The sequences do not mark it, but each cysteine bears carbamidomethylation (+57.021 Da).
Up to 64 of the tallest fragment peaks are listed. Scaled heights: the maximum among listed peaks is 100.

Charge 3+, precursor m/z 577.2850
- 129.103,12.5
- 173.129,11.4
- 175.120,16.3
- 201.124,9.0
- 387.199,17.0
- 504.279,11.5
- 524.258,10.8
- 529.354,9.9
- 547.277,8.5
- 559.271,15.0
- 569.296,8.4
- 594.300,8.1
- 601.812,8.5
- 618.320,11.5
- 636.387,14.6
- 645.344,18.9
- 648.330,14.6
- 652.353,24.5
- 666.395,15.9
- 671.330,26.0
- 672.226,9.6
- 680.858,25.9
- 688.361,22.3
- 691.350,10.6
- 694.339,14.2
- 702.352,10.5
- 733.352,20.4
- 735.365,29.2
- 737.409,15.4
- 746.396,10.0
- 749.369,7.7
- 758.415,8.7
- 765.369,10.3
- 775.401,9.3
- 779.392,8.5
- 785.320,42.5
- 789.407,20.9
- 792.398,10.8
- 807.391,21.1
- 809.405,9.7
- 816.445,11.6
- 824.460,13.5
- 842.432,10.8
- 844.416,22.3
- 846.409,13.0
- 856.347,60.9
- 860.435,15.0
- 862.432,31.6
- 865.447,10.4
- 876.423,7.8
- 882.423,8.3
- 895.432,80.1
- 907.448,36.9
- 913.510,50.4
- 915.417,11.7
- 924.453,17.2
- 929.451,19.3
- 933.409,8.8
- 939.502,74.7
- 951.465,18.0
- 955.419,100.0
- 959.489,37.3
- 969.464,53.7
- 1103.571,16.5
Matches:
- MVSEAPGVPSSPSTEVR [fairly confident, 90%]
Formula: C72H120N20O27S; Intensity explained: 13%; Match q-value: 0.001; Source protein: p97 protein (BN1205_055600, B9QIN9); Residues: 16-32; Order not shown by the fragments: M1-V8, P12-S13, T14-V16
Fragment annotation: 175.12 y1, 504.28 y4, 688.36 y6, 775.40 y7, 862.43 y8, 959.49 y9, 671.33 y6-NH3, 844.42 y8-H2O

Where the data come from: The study covers Homo sapiens and Toxoplasma gondii RH. Experimental condition: strain: RH AP2XII-1 mAID / AP2XI-2 mAID; material: infected human foreskin fibroblast cells; genotype: AP2XII-1 and AP2XI-2 conditional double knockdown (auxin-inducible degron); treatment: indole-3-acetic acid (AP2 depletion); time: 48 h; medium: DMEM with 10% fetal bovine serum. Proteolysis: trypsin. Acquisition instrument: Q Exactive HF.